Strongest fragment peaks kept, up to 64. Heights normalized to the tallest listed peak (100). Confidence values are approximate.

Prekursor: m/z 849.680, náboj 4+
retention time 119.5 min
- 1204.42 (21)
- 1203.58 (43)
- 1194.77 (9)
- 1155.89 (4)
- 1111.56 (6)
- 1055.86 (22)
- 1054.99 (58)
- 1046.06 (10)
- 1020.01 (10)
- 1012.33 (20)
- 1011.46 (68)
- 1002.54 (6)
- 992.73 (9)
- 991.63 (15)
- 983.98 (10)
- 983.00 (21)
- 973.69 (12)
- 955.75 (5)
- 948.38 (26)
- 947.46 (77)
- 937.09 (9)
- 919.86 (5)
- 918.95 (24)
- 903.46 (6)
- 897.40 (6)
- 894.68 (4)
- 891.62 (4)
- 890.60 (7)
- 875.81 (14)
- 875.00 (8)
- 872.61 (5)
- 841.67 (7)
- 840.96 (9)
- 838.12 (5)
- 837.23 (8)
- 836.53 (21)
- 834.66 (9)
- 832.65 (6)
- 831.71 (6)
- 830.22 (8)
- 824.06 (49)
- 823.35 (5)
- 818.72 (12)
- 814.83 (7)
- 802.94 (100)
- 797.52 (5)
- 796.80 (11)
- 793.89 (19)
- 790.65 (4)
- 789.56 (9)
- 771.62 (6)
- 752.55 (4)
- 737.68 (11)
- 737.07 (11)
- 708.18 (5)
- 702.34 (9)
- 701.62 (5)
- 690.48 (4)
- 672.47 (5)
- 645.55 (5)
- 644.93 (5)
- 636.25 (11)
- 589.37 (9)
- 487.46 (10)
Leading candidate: C[Carbamidomethyl]EE[Methyl]GVTVTTPSLSGAGSYLALPALTNTHHELR - 0.45; or C[Carbamidomethyl]E[Methyl]EGVTVTTPSLSGAGSYLALPALTNTHHELR - 0.45
Protein match: Basement membrane-specific heparan sulfate proteoglycan core protein (HSPG2, P98160) | Position in protein: 3921-3952 | Taxon: Homo sapiens
Identified fragments for the first candidate: 737.07 y13^2, 875.00 y15^2, 918.95 y16^2, 947.46 y17^2, 1011.46 y19^2, 1203.58 y23^2, 589.37 b5, 991.63 b9, 824.06 b17^2, 1054.99 y20^2 or b21^2, 992.73 b9 iso1

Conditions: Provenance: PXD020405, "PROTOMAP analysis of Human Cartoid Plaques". Sample: Homo sapiens. Conditions of this sample: material: carotid atherosclerotic plaque tissue; clinical group: carotid atherosclerosis; method: SDS-PAGE in-gel tryptic digest, label-free LC-MS/MS; fraction: gel band 2. The protein sample was treated with trypsin for digestion. MS2 fragmentation method: CID. Low-resolution MS/MS; allow 0.5 m/z on fragment masses.